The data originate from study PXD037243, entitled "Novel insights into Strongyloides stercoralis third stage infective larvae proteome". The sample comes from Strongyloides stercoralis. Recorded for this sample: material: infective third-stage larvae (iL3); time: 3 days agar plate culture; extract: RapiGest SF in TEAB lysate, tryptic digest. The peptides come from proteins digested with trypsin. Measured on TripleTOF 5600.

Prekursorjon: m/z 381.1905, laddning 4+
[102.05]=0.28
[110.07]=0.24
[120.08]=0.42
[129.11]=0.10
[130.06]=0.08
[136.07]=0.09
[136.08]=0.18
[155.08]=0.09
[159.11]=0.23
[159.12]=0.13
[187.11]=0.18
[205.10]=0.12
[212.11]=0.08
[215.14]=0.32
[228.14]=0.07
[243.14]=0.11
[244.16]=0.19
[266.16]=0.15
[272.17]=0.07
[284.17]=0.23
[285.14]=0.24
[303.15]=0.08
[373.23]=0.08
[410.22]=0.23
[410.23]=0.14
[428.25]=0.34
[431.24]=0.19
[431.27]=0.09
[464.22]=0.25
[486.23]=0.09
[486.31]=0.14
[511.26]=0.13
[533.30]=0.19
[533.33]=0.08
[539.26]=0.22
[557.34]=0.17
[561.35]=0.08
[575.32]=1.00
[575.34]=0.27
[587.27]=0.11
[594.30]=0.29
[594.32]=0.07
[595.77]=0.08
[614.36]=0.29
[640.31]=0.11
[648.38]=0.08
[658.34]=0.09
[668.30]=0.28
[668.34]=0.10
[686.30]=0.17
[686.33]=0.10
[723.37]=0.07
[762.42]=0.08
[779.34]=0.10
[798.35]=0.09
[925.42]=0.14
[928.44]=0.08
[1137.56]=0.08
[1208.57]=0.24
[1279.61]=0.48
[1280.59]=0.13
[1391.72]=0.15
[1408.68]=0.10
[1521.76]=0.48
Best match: LEAAREEEYFHK 99%
Formula: C68H100N18O22
Calculated mass: 1520.7260 Da
Precursor error: +4.5 ppm
Explained intensity: 31%
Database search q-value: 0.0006
Order not shown by the fragments: L1-E2, R5-E8, H11-K12
Peak assignments:
[102.05]=0.28 "Imm-E"
[110.07]=0.24 "Imm-H"
[120.08]=0.42 "Imm-F"
[129.11]=0.10 "?"
[130.06]=0.08 "?"
[136.07]=0.09 "?"
[136.08]=0.18 "Imm-Y"
[155.08]=0.09 "?"
[159.11]=0.23 "?"
[159.12]=0.13 "?"
[187.11]=0.18 "?"
[205.10]=0.12 "?"
[212.11]=0.08 "?"
[215.14]=0.32 "a2"
[228.14]=0.07 "?"
[243.14]=0.11 "?"
[244.16]=0.19 "?"
[266.16]=0.15 "y2-H2O"
[272.17]=0.07 "?"
[284.17]=0.23 "y2"
[285.14]=0.24 "?"
[303.15]=0.08 "?"
[373.23]=0.08 "?"
[410.22]=0.23 "?"
[410.23]=0.14 "?"
[428.25]=0.34 "?"
[431.24]=0.19 "y3"
[431.27]=0.09 "?"
[464.22]=0.25 "?"
[486.23]=0.09 "internal-AREE"
[486.31]=0.14 "?"
[511.26]=0.13 "?"
[533.30]=0.19 "?"
[533.33]=0.08 "?"
[539.26]=0.22 "?"
[557.34]=0.17 "?"
[561.35]=0.08 "?"
[575.32]=1.00 "?"
[575.34]=0.27 "?"
[587.27]=0.11 "?"
[594.30]=0.29 "y4"
[594.32]=0.07 "?"
[595.77]=0.08 "y9-H2O++"
[614.36]=0.29 "?"
[640.31]=0.11 "y10++"
[648.38]=0.08 "?"
[658.34]=0.09 "?"
[668.30]=0.28 "?"
[668.34]=0.10 "?"
[686.30]=0.17 "?"
[686.33]=0.10 "?"
[723.37]=0.07 "?"
[762.42]=0.08 "?"
[779.34]=0.10 "?"
[798.35]=0.09 "?"
[925.42]=0.14 "?"
[928.44]=0.08 "b8"
[1137.56]=0.08 "y8"
[1208.57]=0.24 "y9"
[1279.61]=0.48 "y10"
[1280.59]=0.13 "?"
[1391.72]=0.15 "?"
[1408.68]=0.10 "?"
[1521.76]=0.48 "?"